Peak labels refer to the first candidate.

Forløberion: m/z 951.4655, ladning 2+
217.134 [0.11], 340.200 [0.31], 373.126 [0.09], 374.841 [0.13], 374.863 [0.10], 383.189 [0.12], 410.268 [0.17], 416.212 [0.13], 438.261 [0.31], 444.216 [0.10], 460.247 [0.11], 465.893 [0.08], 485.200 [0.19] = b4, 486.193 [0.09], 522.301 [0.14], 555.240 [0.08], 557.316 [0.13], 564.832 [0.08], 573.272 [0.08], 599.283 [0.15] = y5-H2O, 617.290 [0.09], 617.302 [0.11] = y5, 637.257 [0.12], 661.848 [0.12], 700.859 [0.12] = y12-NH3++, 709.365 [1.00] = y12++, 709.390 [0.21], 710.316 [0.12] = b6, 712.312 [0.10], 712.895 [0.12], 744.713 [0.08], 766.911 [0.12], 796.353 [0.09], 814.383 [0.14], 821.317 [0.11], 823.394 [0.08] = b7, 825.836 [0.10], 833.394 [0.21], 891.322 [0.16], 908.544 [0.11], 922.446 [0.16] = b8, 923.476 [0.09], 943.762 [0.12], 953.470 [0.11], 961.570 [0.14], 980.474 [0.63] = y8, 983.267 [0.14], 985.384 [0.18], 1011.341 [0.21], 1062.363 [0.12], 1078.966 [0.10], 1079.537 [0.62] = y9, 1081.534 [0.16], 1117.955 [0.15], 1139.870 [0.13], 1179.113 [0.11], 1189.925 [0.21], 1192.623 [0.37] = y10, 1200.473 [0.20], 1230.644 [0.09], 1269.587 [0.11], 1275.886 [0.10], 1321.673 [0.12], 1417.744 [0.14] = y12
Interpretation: C[Pyro-carbamidomethyl]DILPQLVYSLAEQNR - very weak
Precursor neutral mass: 1900.916 Da

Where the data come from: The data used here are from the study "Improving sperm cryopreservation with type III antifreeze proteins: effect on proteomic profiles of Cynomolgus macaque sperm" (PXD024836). Sample details: organism: Macaca fascicularis; material: sperm. The sample was digested using trypsin. The instrument was timsTOF Pro.